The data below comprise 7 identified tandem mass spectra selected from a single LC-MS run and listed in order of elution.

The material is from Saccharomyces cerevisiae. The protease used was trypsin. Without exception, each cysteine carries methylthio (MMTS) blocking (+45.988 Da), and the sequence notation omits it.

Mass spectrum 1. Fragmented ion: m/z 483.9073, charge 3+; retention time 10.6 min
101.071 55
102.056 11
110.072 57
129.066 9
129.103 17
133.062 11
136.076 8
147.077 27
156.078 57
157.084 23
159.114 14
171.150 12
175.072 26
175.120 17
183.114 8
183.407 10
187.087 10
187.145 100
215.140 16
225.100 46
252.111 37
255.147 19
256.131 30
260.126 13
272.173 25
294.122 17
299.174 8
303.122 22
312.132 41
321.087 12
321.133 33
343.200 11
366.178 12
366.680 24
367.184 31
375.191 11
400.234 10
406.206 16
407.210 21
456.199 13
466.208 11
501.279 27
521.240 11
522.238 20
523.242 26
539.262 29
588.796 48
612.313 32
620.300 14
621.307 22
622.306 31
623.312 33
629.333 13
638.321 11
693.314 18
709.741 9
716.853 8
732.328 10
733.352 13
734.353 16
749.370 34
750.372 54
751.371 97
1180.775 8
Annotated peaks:
- 101.071: imm Q
- 102.056: imm E
- 110.072: imm H
- 147.077: a(2)+
- 156.078: y(1)+
- 175.072: b(2)+
- 252.111: HGG internal
- 256.131: b(3)-H2O+
- 299.174: VAQ internal
- 343.200: ITQ internal
- 366.680: y(7)-NH3++
- 375.191: y(7)++
- 466.208: AQEH internal
- 539.262: y(10)++
- 588.796: y(11)++
- 612.313: y(6)+
- 749.370: y(7)+
Putative peptide: SSVVAQEHGGITQH
Assignment confidence: fairly high

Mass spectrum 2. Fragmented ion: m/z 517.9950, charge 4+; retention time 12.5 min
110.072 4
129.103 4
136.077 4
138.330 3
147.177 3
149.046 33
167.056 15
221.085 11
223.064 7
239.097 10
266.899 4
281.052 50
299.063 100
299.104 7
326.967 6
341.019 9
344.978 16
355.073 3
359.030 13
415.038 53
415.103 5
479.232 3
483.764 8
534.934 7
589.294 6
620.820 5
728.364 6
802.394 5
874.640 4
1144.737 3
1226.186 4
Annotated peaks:
- 110.072: imm H
- 136.077: imm Y
- 483.764: y(8)++
- 534.934: y(13)+++
- 589.294: y(14)+++
- 620.820: y(10)++
- 728.364: y(12)++
Putative peptide: SDTYFNTHHPSPEQRPR
Assignment confidence: fairly high

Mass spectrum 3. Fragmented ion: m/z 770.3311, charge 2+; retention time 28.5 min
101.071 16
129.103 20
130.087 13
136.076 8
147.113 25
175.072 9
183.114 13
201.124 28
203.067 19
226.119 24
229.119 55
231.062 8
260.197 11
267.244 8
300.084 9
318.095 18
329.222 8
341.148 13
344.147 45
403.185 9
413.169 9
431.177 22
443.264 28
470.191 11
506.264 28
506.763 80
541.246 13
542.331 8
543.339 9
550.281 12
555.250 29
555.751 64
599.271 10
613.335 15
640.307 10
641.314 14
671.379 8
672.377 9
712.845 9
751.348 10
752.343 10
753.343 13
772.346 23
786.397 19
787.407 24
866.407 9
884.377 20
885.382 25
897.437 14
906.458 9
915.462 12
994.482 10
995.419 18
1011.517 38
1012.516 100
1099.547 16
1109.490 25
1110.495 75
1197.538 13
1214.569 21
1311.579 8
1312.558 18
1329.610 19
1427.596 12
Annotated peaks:
- 101.071: imm Q
- 129.103: y(1)-H2O+
- 130.087: y(1)-NH3+
- 147.113: y(1)+
- 201.124: a(2)+
- 229.119: b(2)+
- 260.197: y(2)+
- 300.084: DDS-H2O internal
- 318.095: DDS internal
- 329.222: y(3)-H3PO4+
- 341.148: PQD internal
- 344.147: b(3)+
- 403.185: a(4)+
- 413.169: b(4)-H2O+
- 431.177: b(4)+
- 443.264: y(4)-H3PO4+
- 470.191: PQDE internal
- 506.264: y(9)-H3PO4++
- 541.246: y(4)+
- 542.331: y(5)-H3PO4+
- 555.250: y(9)++
- 640.307: y(5)+
- 671.379: y(6)-H3PO4+
- 751.348: y(6)-H2O+
- 786.397: y(7)-H3PO4+
- 884.377: y(7)+
- 995.419: y(8)-NH3+
- 1011.517: y(9)-H3PO4+
- 1109.490: y(9)+
Putative peptide: IDDSPQDEVNS[+79.9663]IK
Assignment confidence: high

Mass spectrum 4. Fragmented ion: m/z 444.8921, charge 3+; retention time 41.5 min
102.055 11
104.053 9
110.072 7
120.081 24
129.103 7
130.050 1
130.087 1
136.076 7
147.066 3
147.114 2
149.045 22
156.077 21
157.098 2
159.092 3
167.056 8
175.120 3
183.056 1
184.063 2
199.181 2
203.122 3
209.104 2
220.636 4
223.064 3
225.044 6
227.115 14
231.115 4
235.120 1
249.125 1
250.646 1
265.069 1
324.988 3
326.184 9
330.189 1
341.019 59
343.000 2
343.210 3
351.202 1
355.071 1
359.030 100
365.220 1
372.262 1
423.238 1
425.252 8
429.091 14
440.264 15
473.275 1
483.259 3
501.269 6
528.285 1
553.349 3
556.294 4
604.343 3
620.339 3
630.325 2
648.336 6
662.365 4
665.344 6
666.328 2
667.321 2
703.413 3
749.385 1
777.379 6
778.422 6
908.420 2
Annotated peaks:
- 102.055: imm E
- 104.053: imm M
- 110.072: imm H
- 120.081: imm F
- 156.077: y(1)+
- 209.104: y(2)-H2O+
- 227.115: y(2)+
- 326.184: y(3)+
- 330.189: MVV internal
- 425.252: y(4)+
- 473.275: a(5)+
- 483.259: b(5)-H2O+
- 501.269: b(5)+
- 556.294: y(5)+
- 620.339: a(6)+
- 630.325: b(6)-H2O+
- 648.336: b(6)+
- 667.321: y(6)-H2O+
- 749.385: a(7)+
- 777.379: b(7)+
- 908.420: b(8)+
Putative peptide: KLDGSFEMVVAH
Assignment confidence: high

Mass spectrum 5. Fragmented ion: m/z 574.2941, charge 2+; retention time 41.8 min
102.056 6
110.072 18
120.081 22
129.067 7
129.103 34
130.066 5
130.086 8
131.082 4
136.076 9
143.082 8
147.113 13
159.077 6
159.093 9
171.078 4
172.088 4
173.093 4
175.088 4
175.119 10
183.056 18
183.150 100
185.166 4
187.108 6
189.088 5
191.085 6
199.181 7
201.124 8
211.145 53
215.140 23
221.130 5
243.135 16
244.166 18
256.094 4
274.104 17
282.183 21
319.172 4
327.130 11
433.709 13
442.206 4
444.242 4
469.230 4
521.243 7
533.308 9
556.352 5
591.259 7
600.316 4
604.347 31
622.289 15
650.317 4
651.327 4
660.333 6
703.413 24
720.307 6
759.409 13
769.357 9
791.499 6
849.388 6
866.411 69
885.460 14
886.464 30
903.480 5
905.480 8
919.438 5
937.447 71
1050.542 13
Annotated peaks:
- 102.056: imm E
- 120.081: imm F
- 129.103: y(1)-H2O+
- 130.086: y(1)-NH3+
- 147.113: y(1)+
- 183.150: a(2)+
- 211.145: b(2)+
- 282.183: b(3)+
- 433.709: y(7)++
- 469.230: y(8)++
- 521.243: y(4)+
- 591.259: PFTNM internal
- 622.289: y(5)+
- 720.307: PFTNME internal
- 769.357: y(6)+
- 849.388: y(7)-NH3+
- 866.411: y(7)+
- 919.438: y(8)-H2O+
- 937.447: y(8)+
- 1050.542: y(9)+
Putative peptide: PIAPFTNMEK
Assignment confidence: high

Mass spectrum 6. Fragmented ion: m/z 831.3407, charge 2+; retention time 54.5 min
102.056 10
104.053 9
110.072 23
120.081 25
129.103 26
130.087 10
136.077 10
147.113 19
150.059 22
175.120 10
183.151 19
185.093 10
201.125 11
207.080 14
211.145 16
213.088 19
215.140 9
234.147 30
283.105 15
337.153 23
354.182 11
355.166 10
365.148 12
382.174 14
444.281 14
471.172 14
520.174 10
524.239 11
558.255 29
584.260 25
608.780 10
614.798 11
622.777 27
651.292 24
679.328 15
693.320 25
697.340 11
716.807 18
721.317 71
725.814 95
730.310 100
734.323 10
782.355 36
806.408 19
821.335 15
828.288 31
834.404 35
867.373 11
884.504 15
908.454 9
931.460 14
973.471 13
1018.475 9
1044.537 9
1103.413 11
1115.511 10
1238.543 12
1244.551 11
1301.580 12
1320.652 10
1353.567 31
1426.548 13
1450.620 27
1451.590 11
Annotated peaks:
- 102.056: imm E
- 104.053: imm M
- 110.072: imm H
- 150.059: y(1)+
- 183.151: a(2)+
- 185.093: PD-CO internal
- 207.080: y(2)+
- 211.145: b(2)+
- 213.088: PD internal
- 471.172: PDEE internal
- 520.174: y(5)-H3PO4+
- 584.260: b(5)+
- 614.798: b(11)-H3PO4++
- 679.328: b(6)-H2O+
- 697.340: b(6)+
- 721.317: PDEELH internal
- 725.814: y(13)-H3PO4++
- 730.310: y(7)-H3PO4+
- 782.355: p-H3PO4++
- 806.408: a(7)+
- 828.288: y(7)+
- 834.404: b(7)+
- 867.373: y(8)-H3PO4+
- 931.460: b(8)+
- 1044.537: b(9)+
- 1238.543: y(11)-H3PO4+
- 1353.567: y(12)-H3PO4+
- 1450.620: y(13)-H3PO4+
Putative peptide: IPDEELHPLS[+79.9663]DEGM
Assignment confidence: high

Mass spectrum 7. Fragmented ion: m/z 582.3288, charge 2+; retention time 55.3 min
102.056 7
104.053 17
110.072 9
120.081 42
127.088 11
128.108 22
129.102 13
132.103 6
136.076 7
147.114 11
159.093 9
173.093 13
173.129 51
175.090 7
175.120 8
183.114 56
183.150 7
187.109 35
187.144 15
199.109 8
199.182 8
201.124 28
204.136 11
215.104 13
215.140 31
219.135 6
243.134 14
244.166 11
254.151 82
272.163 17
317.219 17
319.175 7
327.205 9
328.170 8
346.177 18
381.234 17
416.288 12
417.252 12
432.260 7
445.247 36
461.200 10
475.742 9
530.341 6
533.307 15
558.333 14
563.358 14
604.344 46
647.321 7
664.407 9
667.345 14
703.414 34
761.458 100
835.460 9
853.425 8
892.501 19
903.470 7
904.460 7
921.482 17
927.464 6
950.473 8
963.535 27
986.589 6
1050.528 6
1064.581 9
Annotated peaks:
- 104.053: imm M
- 120.081: imm F
- 129.102: y(1)-H2O+
- 147.114: y(1)+
- 173.093: TA internal
- 173.129: a(2)+
- 183.114: b(2)-H2O+
- 187.109: y(2)-NH3+
- 199.109: PT internal
- 201.124: b(2)+
- 204.136: y(2)+
- 244.166: a(3)+
- 254.151: b(3)-H2O+
- 272.163: b(3)+
- 317.219: y(3)+
- 328.170: PTF-H2O internal
- 346.177: PTF internal
- 381.234: y(7)++
- 416.288: y(4)+
- 417.252: FVLG internal
- 445.247: PTFV internal
- 558.333: PTFVL internal
- 563.358: y(5)+
- 664.407: y(6)+
- 761.458: y(7)+
- 892.501: y(8)+
- 963.535: y(9)+
- 1064.581: y(10)+
Putative peptide: VTAMPTFVLGK
Assignment confidence: high